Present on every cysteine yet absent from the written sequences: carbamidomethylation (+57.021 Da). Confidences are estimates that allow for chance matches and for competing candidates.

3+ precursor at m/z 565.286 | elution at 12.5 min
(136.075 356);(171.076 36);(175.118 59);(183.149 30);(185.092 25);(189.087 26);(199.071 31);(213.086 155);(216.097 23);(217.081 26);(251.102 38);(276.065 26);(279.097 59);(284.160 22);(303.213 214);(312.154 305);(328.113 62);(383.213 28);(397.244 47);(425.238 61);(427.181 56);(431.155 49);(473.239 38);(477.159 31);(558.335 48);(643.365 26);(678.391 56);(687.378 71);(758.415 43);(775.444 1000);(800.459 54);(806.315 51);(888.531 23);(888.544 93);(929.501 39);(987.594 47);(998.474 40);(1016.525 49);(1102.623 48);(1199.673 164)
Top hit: ESYDPDVIPLFDKR
Est. probability: 0.99
Next best: -
Mods: none; Chemical formula: C77H116N18O25; Precursor neutral mass: 1692.836 Da; Order not shown by the fragments: E1-S2, Y3-D4, L10-D12
Fragment annotation:
(136.075 356) (immonium Y);(171.076 36) (none);(175.118 59) (y1);(183.149 30) (none);(185.092 25) (int(DP-CO));(189.087 26) (a2);(199.071 31) (b2-H2O);(213.086 155) (int(DP));(216.097 23) (none);(217.081 26) (b2);(251.102 38) (int(SY));(276.065 26) (none);(279.097 59) (int(YD));(284.160 22) (none);(303.213 214) (y2);(312.154 305) (int(PDV));(328.113 62) (int(DPD));(383.213 28) (none);(397.244 47) (none);(425.238 61) (int(PDVI));(427.181 56) (int(DPDV));(431.155 49) (none);(473.239 38) (int(PLFD));(477.159 31) (b4-H2O);(558.335 48) (none);(643.365 26) (none);(678.391 56) (y5);(687.378 71) (none);(758.415 43) (y6-NH3);(775.444 1000) (y6);(800.459 54) (none);(806.315 51) (b7);(888.531 23) (y7);(888.544 93) (none);(929.501 39) (none);(987.594 47) (y8);(998.474 40) (none);(1016.525 49) (none);(1102.623 48) (y9);(1199.673 164) (y10)

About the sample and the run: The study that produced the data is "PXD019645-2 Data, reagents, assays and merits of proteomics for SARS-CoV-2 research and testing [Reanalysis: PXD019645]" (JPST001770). The digest was prepared with trypsin. The instrument used was Orbitrap Fusion Lumos.